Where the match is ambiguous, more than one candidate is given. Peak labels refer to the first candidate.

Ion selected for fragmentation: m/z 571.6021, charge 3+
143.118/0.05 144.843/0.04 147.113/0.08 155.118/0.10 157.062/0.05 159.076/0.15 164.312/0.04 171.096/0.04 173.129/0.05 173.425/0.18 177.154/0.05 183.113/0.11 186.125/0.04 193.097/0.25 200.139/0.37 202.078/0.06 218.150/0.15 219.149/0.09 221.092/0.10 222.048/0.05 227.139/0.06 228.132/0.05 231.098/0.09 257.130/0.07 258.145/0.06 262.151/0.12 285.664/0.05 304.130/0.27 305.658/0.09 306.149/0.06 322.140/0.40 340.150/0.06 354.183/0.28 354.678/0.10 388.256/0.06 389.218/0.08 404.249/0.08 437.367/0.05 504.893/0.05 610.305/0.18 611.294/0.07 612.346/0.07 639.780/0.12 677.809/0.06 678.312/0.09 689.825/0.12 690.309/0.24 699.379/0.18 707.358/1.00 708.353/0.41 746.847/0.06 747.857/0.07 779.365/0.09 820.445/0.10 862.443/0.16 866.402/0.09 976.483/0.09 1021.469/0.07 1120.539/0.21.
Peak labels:
* 147.113 = y1
* 159.076 = b2
* 258.145 = y2-NH3
* 388.256 = y3
* 612.346 = y5
* 677.809 = y12^2
* 678.312 = y12^2 13C
* 699.379 = y6
* 862.443 = y7
* 976.483 = y8
* 1120.539 = y10
Possible identities: {"SALSSM[Oxidation]GSNYSSHLQK": "90%"}
Modified residues: oxidation on M6 | Formula: C70H113N21O27S | Theoretical neutral mass: 1711.7835 Da | Error: +0.5 ppm | Share of listed intensity explained: 16% | Backbone bonds with an ion: 9 of 15 | Measured neutral mass: 1711.784 Da

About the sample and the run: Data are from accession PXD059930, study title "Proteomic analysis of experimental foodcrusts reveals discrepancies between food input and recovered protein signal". Digestion was done with trypsin. Acquisition details: instrument Orbitrap Fusion, fragmentation HCD.